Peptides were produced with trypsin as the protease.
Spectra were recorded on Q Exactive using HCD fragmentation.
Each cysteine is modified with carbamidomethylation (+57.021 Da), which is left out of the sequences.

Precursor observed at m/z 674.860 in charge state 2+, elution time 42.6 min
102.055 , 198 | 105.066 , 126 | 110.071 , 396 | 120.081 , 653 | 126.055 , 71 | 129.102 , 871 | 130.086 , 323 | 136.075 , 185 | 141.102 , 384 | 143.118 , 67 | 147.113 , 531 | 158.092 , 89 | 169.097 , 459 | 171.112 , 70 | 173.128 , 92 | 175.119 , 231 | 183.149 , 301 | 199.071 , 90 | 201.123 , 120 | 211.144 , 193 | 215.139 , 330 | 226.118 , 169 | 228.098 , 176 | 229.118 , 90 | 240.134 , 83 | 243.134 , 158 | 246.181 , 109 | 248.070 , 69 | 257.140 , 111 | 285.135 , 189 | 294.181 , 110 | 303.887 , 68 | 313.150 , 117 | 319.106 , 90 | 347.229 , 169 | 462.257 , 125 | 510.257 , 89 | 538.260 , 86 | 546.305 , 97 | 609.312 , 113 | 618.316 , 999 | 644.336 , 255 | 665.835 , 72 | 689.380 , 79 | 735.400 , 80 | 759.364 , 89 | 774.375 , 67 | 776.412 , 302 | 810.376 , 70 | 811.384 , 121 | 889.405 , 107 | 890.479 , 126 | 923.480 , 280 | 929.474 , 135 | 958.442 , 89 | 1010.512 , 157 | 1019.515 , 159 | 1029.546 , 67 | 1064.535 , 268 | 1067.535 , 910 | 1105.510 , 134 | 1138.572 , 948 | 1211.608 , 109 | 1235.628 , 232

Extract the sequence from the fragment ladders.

In neutral form, the 2+ precursor at m/z 674.860 has a mass of 1347.705 Da.

y fragments, read from the C-terminus, starting with one water and one proton (19.018):
y1 147.113: +128.095 = K
y3 347.229: +200.116 = possibly L/I + S, or T + V (order not shown)
y4 462.257: +115.028 = D
y6 689.380: +227.123 = possibly A + R, or L/I + N, or Q + V (order not shown)
y7 776.412: +87.032 = S
y8 923.480: +147.068 = F
y9 1010.512: +87.032 = S
y10 1067.535: +57.023 = G
y11 1138.572: +71.037 = A
y12 1235.628: +97.056 = P
The last y ion falls 113.08 short of MH+, which corresponds to L/I

b series read N-terminus first; origin at a proton (1.007):
b2 211.144: +210.137 = possibly L/I + P (order not shown)
b? 774.375: +563.231 = a stretch that the mass alone does not identify

Given the precursor mass, the b ion at 774.375 and the y ion at 689.380 break bonds that are 114.03 apart: N
Given the precursor mass, the b ion at 774.375 and the y ion at 462.257 break bonds that are 113.09 apart: L/I

Result: LPAGSFSNLD[gap 200.116]K, incomplete where a mass is shown. Read L as L or I.

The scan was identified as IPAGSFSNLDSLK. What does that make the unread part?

Gap 200.116 -> SL (200.116)
Calculated mass 1347.703 Da; observed 1347.705 Da.

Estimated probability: 0.99
Interpreted peaks: 618.316: y12++, 1138.572: y11+, 1067.535: y10+, 129.102: y1-H2O+, 120.081: imm(F), 147.113: y1+, 169.097: internal PA, 141.102: internal PA-CO, 130.086: y1-NH3+, 776.412: y7+, 183.149: a2+, 923.480: y8+, 1235.628: y12+, 211.144: b2+, 226.118: internal PAG, 347.229: y3+, 1010.512: y9+, 462.257: y4+, 201.123: internal SL, 313.150: internal PAGS, 609.312: y12-H2O++, 173.128: internal SL-CO, 229.118: internal LD, 689.380: y6+, 774.375: b8+